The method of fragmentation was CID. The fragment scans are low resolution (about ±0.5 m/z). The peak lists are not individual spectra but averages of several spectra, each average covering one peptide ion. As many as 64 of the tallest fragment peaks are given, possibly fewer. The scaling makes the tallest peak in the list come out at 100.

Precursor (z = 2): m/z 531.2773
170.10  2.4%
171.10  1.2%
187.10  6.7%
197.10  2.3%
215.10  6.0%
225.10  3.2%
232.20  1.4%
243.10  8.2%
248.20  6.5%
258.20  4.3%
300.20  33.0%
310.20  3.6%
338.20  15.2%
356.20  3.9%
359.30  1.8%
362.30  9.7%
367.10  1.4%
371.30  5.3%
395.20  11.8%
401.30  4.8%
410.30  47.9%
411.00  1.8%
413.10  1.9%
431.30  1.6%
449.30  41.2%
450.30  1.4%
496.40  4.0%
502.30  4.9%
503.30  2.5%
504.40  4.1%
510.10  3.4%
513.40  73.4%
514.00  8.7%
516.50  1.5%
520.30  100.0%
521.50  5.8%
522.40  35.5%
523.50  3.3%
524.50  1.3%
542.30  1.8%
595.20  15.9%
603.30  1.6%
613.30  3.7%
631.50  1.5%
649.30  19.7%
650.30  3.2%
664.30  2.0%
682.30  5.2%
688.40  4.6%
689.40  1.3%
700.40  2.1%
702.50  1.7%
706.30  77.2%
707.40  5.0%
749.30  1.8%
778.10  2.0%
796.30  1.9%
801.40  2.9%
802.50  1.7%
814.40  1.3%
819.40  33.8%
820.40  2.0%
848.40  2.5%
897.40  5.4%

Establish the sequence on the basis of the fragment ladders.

A neutral mass of 1060.540 Da follows from the precursor at m/z 531.2773 with charge 2+.

The y ions, taken from the C-terminus, build up from water plus a proton (19.018):
y2 248.20: +229.18 = tentatively D + N, or K/Q + T, order unknown
y3 362.30: +114.10 = N
y4 449.30: +87.00 = S
y5 520.30: +71.00 = A
y6 649.30: +129.00 = E
y7 706.30: +57.00 = G
y8 819.40: +113.10 = L/I
Taking the last y ion from MH+ leaves 242.15 = tentatively E + L/I, or K/Q + N, order unknown

b ladder from the N-terminus, baseline proton = 1.007:
b2 243.10: +242.09 = tentatively E + L/I, or K/Q + N, order unknown
b3 356.20: +113.10 = L/I
b? 542.30: +186.10 = tentatively W, or A + D, or E + G, or S + V, order unknown
b? 613.30: +71.00 = A
b? 700.40: +87.10 = S
b? 814.40: +114.00 = N
MH+ less water exceeds the last b ion by 229.14, corresponding to tentatively D + N, or K/Q + T, order unknown

These steps get as far as {242.09}LGEASN{229.18}, leaving the gaps open. Mass does not tell L from I, so L stands for either.

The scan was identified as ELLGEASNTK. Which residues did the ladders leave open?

242.09 = EL (calculated 242.127)
229.18 = TK (calculated 229.143)
Calculated mass 1060.540 Da; observed 1060.540 Da.

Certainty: secure
Peak assignments: 520.30 [y5+], 706.30 [y7+], 410.30 [y8++], 449.30 [y4+], 522.40 [precursor-H2O++], 819.40 [y8+], 649.30 [y6+], 595.20 [b6-H2O+], 338.20 [b3-H2O+], 395.20 [b4-H2O+], 362.30 [y3+], 243.10 [b2+], 248.20 [y2+], 215.10 [a2+], 897.40 [b9-H2O+], 682.30 [b7-H2O+], 707.40 [y7+ M+1], 502.30 [y5-H2O+], 688.40 [y7-H2O+], 356.20 [b3+], 613.30 [b6+], 650.30 [y6+ M+1], 225.10 [b2-H2O+], 801.40 [y8-H2O+], 700.40 [b7+], 820.40 [y8+ M+1], 542.30 [b5+], 802.50 [y8-H2O+ M+1], 450.30 [y4+ M+1], 814.40 [b8+]